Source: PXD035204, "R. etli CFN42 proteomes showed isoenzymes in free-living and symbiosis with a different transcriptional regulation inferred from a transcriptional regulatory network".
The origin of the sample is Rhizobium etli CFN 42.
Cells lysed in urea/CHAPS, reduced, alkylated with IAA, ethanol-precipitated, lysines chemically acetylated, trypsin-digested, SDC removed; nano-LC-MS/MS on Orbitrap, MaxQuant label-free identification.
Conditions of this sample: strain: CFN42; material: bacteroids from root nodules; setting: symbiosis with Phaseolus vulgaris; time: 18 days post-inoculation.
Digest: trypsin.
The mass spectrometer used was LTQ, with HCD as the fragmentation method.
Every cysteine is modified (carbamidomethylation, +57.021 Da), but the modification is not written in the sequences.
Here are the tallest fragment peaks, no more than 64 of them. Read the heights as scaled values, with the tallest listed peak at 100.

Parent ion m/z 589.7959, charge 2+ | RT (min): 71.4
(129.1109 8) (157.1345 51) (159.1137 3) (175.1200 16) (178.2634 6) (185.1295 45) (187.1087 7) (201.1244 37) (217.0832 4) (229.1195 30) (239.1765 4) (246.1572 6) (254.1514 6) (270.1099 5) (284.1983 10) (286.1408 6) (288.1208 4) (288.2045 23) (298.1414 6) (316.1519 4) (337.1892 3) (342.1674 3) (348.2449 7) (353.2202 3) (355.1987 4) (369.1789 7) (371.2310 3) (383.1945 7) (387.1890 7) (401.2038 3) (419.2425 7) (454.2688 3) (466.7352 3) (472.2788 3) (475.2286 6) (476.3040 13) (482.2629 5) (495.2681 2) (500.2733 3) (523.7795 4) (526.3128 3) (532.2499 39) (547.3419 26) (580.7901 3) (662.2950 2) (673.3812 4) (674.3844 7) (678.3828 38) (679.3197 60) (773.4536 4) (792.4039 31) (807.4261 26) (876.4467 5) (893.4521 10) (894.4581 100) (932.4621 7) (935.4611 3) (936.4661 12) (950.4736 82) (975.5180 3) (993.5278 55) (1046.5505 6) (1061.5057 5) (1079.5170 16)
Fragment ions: 175.1200 y1 | 201.1244 a2 | 229.1195 b2 | 270.1099 internal-EGT-H2O | 286.1408 b3 | 288.1208 internal-EGT | 369.1789 b4-H2O | 387.1890 b4 | 401.2038 internal-EGTL | 466.7352 y9-H2O++ | 472.2788 a5 | 475.2286 y4 | 482.2629 b5-H2O | 500.2733 b5 | 532.2499 y5 | 580.7901 parent-H2O++ | 662.2950 y6-NH3 | 679.3197 y6 | 792.4039 y7 | 893.4521 y8 | 932.4621 y9-H2O | 950.4736 y9 | 1061.5057 y10-H2O | 1079.5170 y10
Ranked matches:
1) VEGTLFGNGER, 99%
Calculated monoisotopic mass: 1177.5728 Da | Intensity explained: 42% | Cleavages seen: 8 of 10 | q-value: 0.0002 | Source protein: 2-isopropylmalate synthase (leuA2, Q2K5Q2) | Location: 277-287